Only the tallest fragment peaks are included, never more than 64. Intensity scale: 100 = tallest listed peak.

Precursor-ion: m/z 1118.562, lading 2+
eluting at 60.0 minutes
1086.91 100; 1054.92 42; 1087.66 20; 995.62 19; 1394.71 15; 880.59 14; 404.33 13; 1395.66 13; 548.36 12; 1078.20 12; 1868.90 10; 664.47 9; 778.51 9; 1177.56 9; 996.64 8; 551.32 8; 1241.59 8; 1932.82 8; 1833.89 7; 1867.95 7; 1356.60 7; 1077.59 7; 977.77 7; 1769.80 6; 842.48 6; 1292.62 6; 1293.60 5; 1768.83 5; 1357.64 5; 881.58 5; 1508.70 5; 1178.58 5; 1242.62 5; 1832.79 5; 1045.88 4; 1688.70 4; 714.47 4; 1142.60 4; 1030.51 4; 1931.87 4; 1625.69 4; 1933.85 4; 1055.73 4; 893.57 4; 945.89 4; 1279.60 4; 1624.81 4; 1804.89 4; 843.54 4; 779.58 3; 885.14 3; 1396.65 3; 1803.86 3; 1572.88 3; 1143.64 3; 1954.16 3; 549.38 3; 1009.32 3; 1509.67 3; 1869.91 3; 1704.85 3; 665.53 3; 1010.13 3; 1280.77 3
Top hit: (itraq8)-VFITDDFHDM(ox)M(ox)PK(itraq8) [99%]
Elemental formula: C86[13C]14H154N22[15N]2O29S2; Calculated mass: 2235.1165 Da; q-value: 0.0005; Residues whose order the peaks leave open: T4-D5, P12-K13
Identified fragments: 404.33 b1, 548.36 y2, 549.38 y2 isotope, 551.32 b2, 664.47 b3, 665.53 b3 isotope, 842.48 y4, 880.59 b5, 881.58 b5 isotope, 995.62 b6, 996.64 b6 isotope, 1077.59 y6-NH3, 1142.60 b7, 1143.64 b7 isotope, 1241.59 y7, 1242.62 y7 isotope, 1279.60 b8, 1280.77 b8 isotope, 1356.60 y8, 1357.64 y8 isotope, 1394.71 b9, 1395.66 b9 isotope, 1688.70 b11, 1768.83 b12-NH3, 1769.80 b12-NH3 isotope, 1832.79 y12

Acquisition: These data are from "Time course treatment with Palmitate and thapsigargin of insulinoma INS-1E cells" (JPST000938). Sample organism: Rattus rattus. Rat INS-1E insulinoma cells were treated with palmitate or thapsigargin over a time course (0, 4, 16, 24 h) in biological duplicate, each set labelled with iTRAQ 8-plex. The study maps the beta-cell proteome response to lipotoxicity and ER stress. Conditions of this sample: material: INS-1E insulinoma cells; strain: INS-1E. The enzyme used for digestion was trypsin. The instrument in this experiment was LTQ Orbitrap Velos; ions were fragmented by CID. Low-resolution MS/MS; allow 0.5 m/z on fragment masses.